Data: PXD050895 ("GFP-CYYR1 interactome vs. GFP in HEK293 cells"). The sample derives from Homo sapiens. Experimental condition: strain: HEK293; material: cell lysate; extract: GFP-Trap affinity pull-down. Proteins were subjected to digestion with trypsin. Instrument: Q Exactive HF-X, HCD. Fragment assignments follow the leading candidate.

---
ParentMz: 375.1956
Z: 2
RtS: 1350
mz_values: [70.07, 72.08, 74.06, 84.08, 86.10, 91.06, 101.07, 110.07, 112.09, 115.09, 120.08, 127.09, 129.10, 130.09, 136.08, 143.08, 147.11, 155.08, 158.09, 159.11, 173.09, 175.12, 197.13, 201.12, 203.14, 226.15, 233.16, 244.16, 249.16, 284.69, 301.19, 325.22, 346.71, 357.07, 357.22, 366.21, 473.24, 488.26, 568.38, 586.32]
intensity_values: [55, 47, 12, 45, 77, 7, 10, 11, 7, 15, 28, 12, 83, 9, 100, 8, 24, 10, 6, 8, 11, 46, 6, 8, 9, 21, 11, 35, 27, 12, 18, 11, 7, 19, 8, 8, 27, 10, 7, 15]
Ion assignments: 147.11: y1 +K; 244.16: y2 +P; 301.19: y3 +G; 473.24: y5 +GD; 586.32: y6 +L; 129.10: y1-18; 130.09: y1-17; 226.15: y2-18; 249.16: a2; 127.09: int. GP-28; 155.08: int. GP; 70.07: imm(P); 84.08: imm(K-17); 86.10: imm(L/I); 136.08: imm(Y)
What it could be:
  YLGDGPK	99%
Formula: C34H52N8O11; Monoisotopic mass: 748.3756 Da; Precursor mass error: +1.5 ppm; Share of listed intensity explained: 63%; Bond coverage: 5 of 6; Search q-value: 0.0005; Protein match: 26S proteasome regulatory subunit 4 (PSMC1, P62191); Protein positions: 259-265; Organism: Homo sapiens; Neutral mass: 748.377 Da; Stretches of unproven order: G3-D4